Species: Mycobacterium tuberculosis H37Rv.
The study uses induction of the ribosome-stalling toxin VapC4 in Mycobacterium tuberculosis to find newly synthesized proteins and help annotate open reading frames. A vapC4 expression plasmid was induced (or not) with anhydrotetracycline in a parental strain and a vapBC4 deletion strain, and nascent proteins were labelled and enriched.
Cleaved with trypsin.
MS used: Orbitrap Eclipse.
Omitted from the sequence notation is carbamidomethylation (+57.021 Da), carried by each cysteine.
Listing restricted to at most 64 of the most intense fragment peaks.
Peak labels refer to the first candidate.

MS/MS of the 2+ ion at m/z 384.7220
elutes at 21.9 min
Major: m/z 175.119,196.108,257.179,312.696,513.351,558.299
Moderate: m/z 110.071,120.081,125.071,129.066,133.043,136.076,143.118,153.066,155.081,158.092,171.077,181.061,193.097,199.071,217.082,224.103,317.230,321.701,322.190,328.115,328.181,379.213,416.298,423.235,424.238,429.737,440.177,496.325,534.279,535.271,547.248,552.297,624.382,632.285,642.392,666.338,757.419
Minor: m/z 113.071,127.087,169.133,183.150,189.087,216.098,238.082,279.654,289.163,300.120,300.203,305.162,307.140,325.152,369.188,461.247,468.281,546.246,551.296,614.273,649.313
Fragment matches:
y1 +R	175.119
y5	461.247
y6 +P	558.299
y6(2+)	279.654
y7(2+) +P	328.181
y1-NH3	158.092
a2	183.150
Rank 1: IPPAAGSR
Probability correct: 0.95
Elemental formula: C33H57N11O10
Precursor mass error: +0.6 ppm
From protein: Phenyloxazoline synthase MbtB (mbtB, P9WQ63)
Organism: Mycobacterium tuberculosis
Precursor neutral mass: 767.429 Da